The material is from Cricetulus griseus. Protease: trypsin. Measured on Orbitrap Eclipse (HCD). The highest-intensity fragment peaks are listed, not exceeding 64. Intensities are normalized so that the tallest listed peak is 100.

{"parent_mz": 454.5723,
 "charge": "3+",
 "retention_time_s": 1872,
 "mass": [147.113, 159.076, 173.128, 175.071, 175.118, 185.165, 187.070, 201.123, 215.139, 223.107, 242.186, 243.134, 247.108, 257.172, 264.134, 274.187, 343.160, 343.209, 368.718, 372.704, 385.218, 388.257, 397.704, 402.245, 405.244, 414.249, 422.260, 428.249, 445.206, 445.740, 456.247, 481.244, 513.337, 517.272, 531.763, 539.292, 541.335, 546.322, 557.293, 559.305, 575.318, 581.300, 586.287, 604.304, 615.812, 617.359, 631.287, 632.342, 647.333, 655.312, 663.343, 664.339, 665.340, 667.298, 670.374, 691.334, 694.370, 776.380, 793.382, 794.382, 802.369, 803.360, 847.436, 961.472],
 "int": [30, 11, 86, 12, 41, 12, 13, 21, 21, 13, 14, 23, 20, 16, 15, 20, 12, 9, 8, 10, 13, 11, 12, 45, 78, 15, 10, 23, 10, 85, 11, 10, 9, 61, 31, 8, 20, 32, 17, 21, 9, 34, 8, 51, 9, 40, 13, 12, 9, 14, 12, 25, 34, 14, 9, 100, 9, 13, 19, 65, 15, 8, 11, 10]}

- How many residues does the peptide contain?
  12 amino acid residues.

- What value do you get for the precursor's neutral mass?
  Mass (neutral) 1360.695 Da, computed as (m/z − 1.00728) × 3.

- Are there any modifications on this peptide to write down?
  Yes, the peptide bears carbamidomethylation on C6.

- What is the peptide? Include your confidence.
  SLVTNC[Carbamidomethyl]KPVTDK
Posterior probability: 95%

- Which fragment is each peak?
  147.113 y1, 559.305 y5, 847.436 y7, 961.472 y8, 481.244 y8++, 531.763 y9++, 581.300 y10++, 201.123 b2, 670.374 y6-NH3, 173.128 a2
Likely co-fragmented peptide: LKGELESSDQVR (3+, m/z 454.24): 175.118 y1, 242.186 b2, 274.187 y2, 402.245 y3, 428.249 b4, 517.272 y4, 541.335 b5, 604.304 y5, 691.334 y6